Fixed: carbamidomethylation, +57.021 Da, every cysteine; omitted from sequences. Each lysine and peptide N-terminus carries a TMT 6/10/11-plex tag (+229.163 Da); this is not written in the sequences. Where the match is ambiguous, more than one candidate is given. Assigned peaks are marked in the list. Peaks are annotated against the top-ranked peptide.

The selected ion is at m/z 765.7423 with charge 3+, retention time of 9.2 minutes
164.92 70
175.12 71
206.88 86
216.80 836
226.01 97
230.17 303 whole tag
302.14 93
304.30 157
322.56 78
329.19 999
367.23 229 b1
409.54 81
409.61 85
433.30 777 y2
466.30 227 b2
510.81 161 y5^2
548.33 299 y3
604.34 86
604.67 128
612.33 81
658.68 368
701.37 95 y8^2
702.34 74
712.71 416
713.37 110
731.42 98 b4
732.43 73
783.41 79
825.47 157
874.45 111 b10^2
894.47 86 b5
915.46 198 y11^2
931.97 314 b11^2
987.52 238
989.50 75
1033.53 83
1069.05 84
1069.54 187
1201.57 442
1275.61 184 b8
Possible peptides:
1. HVHQYHEDKDN[Deamidated]GK - high, 99%
Modifications: deamidation on N11
Chemical formula: C92[13C]12H158N25[15N]3O30
Theoretical neutral mass: 2294.2012 Da
Share of listed intensity explained: 37%
Residues whose order the peaks leave open: H3-Q4, H6-D8, K9-D10, G12-K13

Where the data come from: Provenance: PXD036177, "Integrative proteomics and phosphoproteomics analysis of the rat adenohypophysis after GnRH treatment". Organism of origin: Rattus norvegicus. Sample details: material: adenohypophysis; multiplexed conditions: negative control and GnRH (gonadorelin) treated. Enzymatic digestion was performed using trypsin. The instrument was Q Exactive HF, and the fragmentation method was HCD.